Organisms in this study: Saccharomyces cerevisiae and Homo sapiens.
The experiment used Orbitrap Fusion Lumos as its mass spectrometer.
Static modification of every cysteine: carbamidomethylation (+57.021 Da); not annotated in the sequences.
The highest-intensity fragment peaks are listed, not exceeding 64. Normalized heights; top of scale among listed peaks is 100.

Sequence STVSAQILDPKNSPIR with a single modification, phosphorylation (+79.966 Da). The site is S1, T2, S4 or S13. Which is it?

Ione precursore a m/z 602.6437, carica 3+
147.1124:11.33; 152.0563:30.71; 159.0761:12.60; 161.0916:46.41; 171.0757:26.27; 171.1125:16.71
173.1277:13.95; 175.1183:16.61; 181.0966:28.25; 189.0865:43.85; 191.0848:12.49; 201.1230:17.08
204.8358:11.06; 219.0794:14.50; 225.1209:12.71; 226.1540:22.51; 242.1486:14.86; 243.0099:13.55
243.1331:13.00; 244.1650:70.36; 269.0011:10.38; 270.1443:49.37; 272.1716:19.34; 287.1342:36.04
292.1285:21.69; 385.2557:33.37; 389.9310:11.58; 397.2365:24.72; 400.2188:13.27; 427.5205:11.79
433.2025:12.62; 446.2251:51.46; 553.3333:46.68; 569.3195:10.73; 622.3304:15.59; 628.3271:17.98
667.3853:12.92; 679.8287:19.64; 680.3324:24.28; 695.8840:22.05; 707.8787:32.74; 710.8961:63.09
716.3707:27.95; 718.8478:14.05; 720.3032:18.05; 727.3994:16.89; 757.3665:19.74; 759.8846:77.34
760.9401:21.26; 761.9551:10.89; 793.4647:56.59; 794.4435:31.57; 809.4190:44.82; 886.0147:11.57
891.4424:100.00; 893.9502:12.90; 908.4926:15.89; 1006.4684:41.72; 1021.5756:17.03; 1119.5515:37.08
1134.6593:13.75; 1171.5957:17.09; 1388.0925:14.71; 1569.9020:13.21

Fits S13, not S4: b5 at 446.2251, y7 at 891.4424 and y8 at 1006.4684. There is a fit between b5 at 446.2251, y14++ at 809.4190 and y7 at 891.4424 and S13, and none between b5 at 446.2251, y14++ at 809.4190 and y7 at 891.4424 and T2. Ion evidence (b5 at 446.2251, y14++ at 809.4190 and y7 at 891.4424) fits S13, not S1. The site is S13, that is, STVSAQILDPKNS[Phospho]PIR.

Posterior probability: 99%
Fragment matches: 159.0761 is SA internal, 161.0916 is a2, 171.0757 is b2-H2O, 173.1277 is TV-CO internal, 175.1183 is y1, 189.0865 is b2, 201.1230 is TV internal, 226.1540 is PK internal, 242.1486 is QI internal, 270.1443 is b3-H2O, 287.1342 is SAQ internal, 385.2557 is y3, 397.2365 is y7-H3PO4++, 400.2188 is SAQI internal, 446.2251 is b5, 667.3853 is y12-H3PO4++, 716.3707 is y12++, 793.4647 is y7-H3PO4, 809.4190 is y14++, 891.4424 is y7, 908.4926 is y8-H3PO4, 1006.4684 is y8, 1021.5756 is y9-H3PO4, 1119.5515 is y9, 1134.6593 is y10-H3PO4